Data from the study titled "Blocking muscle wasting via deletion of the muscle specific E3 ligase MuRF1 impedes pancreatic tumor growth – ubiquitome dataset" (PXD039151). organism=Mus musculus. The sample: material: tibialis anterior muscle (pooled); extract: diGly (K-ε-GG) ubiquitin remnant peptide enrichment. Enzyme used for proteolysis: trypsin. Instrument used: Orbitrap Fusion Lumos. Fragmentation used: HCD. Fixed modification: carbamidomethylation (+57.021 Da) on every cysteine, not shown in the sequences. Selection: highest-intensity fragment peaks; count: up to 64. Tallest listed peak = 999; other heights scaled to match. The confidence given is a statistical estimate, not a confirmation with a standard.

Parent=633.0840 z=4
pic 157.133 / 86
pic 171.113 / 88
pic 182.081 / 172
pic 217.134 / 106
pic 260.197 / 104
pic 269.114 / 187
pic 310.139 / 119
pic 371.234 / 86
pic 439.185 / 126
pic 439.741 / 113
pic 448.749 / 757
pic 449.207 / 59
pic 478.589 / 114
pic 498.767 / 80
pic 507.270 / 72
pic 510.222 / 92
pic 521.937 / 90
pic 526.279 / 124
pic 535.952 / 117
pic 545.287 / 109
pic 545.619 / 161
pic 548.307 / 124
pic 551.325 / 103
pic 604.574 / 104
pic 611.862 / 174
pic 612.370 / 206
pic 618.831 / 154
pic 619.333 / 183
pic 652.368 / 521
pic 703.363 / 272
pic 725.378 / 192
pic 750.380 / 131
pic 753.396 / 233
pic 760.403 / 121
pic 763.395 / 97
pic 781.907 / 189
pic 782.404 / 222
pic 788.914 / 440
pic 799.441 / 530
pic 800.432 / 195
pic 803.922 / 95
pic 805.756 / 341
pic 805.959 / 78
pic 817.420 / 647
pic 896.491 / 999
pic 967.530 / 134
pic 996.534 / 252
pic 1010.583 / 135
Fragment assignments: 260.197 (y2); 551.325 (y4); 652.368 (y5); 799.441 (y6); 896.491 (y7); 448.749 (y7^2); 967.530 (y8); 703.363 (y12^2); 725.378 (y20^3); 996.534 (b9); 498.767 (b9^2); 478.589 (b13^3); 781.907 (b14^2); 817.420 (b15^2); 545.287 (b15^3); 371.234 (y3-NH3); 782.404 (y6-NH3); 439.741 (y7-H2O^2); 310.139 (int(PPD)); 439.185 (int(PPDE)); 510.222 (int(PPDEA)); 750.380 (int(PFTYQL)); 545.619 (b15^3 13C)
Matches: {"K(gg)LRPGSGGEKPPDEAPFTYQLK": "moderate, 80%", "KLRPGSGGEK(gg)PPDEAPFTYQLK": "very low, 5%"}
Source protein: Titin (Ttn, A2ASS6) | Location: 12879-12900 | Precursor neutral mass: 2528.307 Da